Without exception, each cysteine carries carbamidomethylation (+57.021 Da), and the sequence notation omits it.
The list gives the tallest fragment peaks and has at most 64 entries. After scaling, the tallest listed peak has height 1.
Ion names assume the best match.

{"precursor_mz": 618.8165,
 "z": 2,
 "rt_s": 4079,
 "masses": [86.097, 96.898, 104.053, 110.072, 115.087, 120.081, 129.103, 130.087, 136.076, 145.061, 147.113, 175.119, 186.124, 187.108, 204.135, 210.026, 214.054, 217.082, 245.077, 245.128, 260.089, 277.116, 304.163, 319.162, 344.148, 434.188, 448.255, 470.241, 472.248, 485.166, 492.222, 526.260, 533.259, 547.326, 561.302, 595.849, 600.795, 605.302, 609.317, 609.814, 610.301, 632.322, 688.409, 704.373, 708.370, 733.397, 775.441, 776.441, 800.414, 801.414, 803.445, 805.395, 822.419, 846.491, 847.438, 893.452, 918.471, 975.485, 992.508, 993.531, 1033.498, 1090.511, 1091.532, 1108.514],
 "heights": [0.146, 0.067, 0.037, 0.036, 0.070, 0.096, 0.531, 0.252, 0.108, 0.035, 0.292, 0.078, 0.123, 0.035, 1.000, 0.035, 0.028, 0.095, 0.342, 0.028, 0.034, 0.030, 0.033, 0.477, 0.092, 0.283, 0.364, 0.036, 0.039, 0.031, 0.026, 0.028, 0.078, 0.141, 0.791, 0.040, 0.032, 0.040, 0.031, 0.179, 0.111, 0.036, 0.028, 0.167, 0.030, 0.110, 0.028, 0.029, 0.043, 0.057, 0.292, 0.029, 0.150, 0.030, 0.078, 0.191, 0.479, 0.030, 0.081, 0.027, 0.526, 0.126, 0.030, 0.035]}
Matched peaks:
204.135  y2
561.302  y10^2
129.103  y1-18
1033.498  b9
918.471  b8
319.162  y3
147.113  y1
803.445  b7
434.188  y4
130.087  y1-17
609.814  p-18^2
704.373  b6
86.097  immonium L/I
1090.511  b10
186.124  y2-18
610.301  p-17^2
136.076  immonium Y
533.259  y5
605.302  b5
632.322  y6
187.108  y2-17
145.061  a2
492.222  b4
Ranking:
  DGYRLVVN[Deamidated]DGK: firm
Modified residues: deamidation on N8
Formula: C53H85N15O19
Calculated monoisotopic mass: 1235.6146 Da
Protein match: Adenosine 5'-monophosphoramidase HINT2 (Hint2, Q9D0S9)
Position in protein: 129-139
Neutral mass: 1235.618 Da
Order taken from the database: G2-R4

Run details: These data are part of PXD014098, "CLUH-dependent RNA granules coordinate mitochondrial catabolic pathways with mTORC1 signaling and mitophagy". Organism of origin: Mus musculus. Sample details: material: primary hepatocytes; genotype: liver-specific Cluh knockout. The peptides result from digestion with trypsin. Fragment spectra were generated by HCD and measured on Q Exactive.